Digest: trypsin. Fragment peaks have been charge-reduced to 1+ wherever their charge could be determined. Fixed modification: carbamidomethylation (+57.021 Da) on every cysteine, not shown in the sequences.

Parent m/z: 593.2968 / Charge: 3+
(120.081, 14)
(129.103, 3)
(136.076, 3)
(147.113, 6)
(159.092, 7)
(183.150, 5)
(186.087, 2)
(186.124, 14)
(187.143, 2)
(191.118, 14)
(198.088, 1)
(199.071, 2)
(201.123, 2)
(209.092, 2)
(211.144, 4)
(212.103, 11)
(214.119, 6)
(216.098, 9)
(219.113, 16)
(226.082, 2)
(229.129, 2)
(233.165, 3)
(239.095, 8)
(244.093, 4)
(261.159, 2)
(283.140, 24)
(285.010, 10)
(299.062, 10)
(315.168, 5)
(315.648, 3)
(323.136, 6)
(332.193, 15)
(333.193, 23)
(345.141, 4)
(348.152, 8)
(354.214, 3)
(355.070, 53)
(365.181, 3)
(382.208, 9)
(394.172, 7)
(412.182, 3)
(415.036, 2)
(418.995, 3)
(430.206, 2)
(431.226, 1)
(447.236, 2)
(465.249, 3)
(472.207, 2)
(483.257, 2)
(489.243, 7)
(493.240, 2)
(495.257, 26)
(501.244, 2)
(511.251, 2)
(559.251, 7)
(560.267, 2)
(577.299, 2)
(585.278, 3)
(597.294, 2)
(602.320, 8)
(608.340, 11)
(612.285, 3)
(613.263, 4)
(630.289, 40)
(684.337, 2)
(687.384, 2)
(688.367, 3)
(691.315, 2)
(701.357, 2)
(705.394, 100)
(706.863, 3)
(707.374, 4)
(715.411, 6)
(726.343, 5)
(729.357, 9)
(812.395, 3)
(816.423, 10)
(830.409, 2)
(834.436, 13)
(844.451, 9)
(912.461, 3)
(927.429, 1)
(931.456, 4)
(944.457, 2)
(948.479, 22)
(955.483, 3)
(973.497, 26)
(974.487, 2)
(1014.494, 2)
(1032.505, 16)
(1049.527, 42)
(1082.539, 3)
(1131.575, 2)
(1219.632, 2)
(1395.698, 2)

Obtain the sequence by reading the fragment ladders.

Since the precursor at m/z 593.2968 has charge 3+, its neutral mass is 1776.869 Da.

y ladder, read from the C-terminal end, beginning with water plus a proton (19.018):
y1 147.113: +128.095 = K
y3 332.193: +185.080 = a gap that fits A + N, or G + Q (order open)
y4 495.257: +163.064 = Y
y5 608.340: +113.083 = L/I
y6 705.394: +97.054 = P
y7 834.436: +129.042 = E
y8 948.479: +114.043 = N
y9 1049.527: +101.048 = T
y11 1219.632: +170.105 = a gap that fits A + V, or G + L/I (order open)
The gap from the last y ion to the whole peptide (MH+) is 558.24, which corresponds to residues left unassigned

b series | from N-terminus | start H+ (1.007):
b2 219.113: +218.106 = a gap that fits A + F (order open)
b3 348.152: +129.039 = E
b5 559.251: +211.099 = a gap that fits N + P (order open)
b6 630.289: +71.038 = A
b7 729.357: +99.068 = V
b8 830.409: +101.052 = T
b9 944.457: +114.048 = N

These singly charged ions give only part of the sequence: [218.106]E[211.099]AVTNEPLY[185.080]K. L stands for leucine or isoleucine, which have the same mass.

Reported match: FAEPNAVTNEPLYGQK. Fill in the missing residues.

218.106 = FA (calculated 218.106)
211.099 = PN (calculated 211.096)
185.080 = GQ (calculated 185.080)
Its calculated mass is 1776.868 Da, and the precursor gives 1776.869.

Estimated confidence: 99%
Peak annotations: immonium F (120.081), y1-H2O (129.103), immonium Y (136.076), y1 (147.113), internal-PL-CO (183.150), internal-NA (186.087), a2 (191.118), internal-TN-H2O (198.088), internal-VT (201.123), internal-PL (211.144), internal-PN (212.103), internal-TN (216.098), b2 (219.113), internal-NE-H2O (226.082), internal-NE (244.093), internal-PNA (283.140), y3-NH3 (315.168), y3 (332.193), internal-TNE (345.141), b3 (348.152), internal-PNAV (382.208), internal-AEPN (412.182), internal-PLYG (431.226), internal-PNAVT (483.257), y4 (495.257), b5 (559.251), y5 (608.340), b6-NH3 (613.263), b6 (630.289), y6-NH3 (688.367), y6 (705.394), y13-H2O++ (706.863), b7 (729.357), b8-H2O (812.395), y7-H2O (816.423), b8 (830.409), y7 (834.436), b9-NH3 (927.429), y8-NH3 (931.456), b9 (944.457), y8 (948.479), y9-NH3 (1032.505), y9 (1049.527), y10-NH3 (1131.575), y11 (1219.632)